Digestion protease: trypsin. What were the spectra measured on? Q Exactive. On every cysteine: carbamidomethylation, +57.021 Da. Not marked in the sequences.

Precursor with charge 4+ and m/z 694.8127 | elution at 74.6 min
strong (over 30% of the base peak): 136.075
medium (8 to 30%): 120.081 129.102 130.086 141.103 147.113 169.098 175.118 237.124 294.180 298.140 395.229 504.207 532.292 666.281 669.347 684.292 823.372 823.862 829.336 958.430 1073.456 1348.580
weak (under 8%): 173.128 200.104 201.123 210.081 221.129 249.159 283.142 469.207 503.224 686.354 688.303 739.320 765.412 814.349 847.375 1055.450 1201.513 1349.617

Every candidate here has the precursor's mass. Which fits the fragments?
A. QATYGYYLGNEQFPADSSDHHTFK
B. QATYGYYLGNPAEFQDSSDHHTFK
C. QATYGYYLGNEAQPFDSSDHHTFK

Option B.

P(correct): 0.99
Assigned peaks:
120.081,F immonium
129.102,y1-H2O
130.086,y1-NH3
136.075,Y immonium
141.103,PA-CO internal
147.113,y1
169.098,PA internal
200.104,b2
283.142,b3-H2O
294.180,y2
298.140,PAE internal
395.229,y3
503.224,b5-H2O
504.207,b5-NH3
532.292,y4
666.281,b6-H2O
669.347,y5
684.292,b6
739.320,y12^2
814.349,y14-H2O^2
823.372,y14^2
829.336,b7-H2O
847.375,b7
958.430,y8
1055.450,y9-H2O
1073.456,y9
1201.513,y10
1348.580,y11